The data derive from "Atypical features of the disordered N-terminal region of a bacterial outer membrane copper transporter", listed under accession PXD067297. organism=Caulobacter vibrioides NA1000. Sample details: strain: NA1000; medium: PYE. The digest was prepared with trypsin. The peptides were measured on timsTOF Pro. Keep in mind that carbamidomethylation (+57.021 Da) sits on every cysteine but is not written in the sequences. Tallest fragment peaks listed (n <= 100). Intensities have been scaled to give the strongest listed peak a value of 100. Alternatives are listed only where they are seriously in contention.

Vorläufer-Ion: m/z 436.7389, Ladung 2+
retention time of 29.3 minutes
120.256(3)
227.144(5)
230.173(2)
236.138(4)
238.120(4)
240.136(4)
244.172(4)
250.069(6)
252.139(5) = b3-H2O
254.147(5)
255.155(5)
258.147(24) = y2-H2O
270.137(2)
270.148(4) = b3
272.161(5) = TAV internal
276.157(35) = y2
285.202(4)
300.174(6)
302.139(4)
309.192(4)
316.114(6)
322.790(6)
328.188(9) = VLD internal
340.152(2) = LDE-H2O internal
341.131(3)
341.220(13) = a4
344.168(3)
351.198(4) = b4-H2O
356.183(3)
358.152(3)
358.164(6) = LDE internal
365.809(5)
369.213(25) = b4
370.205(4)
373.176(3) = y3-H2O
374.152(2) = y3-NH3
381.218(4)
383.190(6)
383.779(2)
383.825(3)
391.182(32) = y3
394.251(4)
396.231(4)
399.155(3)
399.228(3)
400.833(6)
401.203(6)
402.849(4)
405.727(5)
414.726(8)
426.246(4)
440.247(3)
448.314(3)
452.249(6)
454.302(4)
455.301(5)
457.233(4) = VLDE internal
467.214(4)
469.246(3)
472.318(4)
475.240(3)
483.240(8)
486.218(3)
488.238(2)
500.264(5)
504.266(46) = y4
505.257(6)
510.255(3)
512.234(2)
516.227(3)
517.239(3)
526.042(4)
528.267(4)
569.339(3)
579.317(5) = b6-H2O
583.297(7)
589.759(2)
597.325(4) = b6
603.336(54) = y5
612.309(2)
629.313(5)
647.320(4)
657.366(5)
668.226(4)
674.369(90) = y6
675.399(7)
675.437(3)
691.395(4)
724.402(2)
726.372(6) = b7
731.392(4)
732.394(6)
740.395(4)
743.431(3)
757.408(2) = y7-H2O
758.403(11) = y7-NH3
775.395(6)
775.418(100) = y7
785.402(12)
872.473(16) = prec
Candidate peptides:
1. PTAVLDEK	0.99
Modified residues: none; Formula: C38H65N9O14; Bond coverage: 7 of 7; Protein match: Stalk cross-band protein StpA (stpA, A0A0H3CCF8); Measured neutral mass: 871.463 Da; Termini: one end was not made by the enzyme